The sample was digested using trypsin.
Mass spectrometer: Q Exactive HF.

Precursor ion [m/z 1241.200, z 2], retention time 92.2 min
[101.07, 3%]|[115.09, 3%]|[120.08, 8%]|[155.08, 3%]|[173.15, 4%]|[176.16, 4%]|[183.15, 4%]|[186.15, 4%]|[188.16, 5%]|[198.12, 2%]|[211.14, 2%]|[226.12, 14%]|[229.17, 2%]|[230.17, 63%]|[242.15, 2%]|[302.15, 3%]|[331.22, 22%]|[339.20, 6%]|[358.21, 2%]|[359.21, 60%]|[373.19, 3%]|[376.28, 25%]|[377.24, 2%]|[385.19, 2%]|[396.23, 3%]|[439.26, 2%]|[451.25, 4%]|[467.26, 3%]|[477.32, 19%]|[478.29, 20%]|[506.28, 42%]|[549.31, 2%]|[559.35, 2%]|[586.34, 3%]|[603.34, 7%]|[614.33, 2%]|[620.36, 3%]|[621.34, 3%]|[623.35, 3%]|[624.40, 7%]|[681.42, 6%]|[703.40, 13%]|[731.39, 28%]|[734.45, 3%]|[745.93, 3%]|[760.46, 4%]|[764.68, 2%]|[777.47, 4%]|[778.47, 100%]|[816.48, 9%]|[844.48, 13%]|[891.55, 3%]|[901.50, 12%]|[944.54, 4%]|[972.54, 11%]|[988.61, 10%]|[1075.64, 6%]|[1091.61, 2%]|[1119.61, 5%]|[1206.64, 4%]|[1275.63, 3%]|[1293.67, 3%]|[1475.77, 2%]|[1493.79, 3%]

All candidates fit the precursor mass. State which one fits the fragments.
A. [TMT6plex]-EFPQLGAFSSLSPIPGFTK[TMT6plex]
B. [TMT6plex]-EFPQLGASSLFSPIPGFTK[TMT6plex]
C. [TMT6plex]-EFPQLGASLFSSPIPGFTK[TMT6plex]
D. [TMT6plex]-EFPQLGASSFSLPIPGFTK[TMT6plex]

A - [TMT6plex]-EFPQLGAFSSLSPIPGFTK[TMT6plex].

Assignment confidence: firm, 99%
Assigned peaks: 778.47 y5, 230.17 whole tag, 359.21 b1, 506.28 b2, 731.39 b4, 376.28 y1, 331.22 a1, 478.29 a2, 477.32 y2, 226.12 int. PQ, 703.40 a4, 844.48 b5, 901.50 b6, 972.54 b7, 988.61 y7, 816.48 a5, 120.08 imm. F, 624.40 y3, 603.34 b3, 681.42 y4, 1075.64 y8, 339.20 int. PQL, 1119.61 b8, 760.46 y5-H2O, 944.54 a7, 183.15 int. PI-CO, 1206.64 b9, 155.08 int. PG, 1293.67 b10, 891.55 y6, 467.26 int. PQLGA, 396.23 int. PQLG, 101.07 imm. Q, 1493.79 b12, 302.15 int. PGF, 373.19 int. FPQ, 614.33 int. PQLGAF, 198.12 int. PQ-CO, 211.14 int. PI, 1475.77 b12-H2O, 1091.61 a8, 242.15 int. QL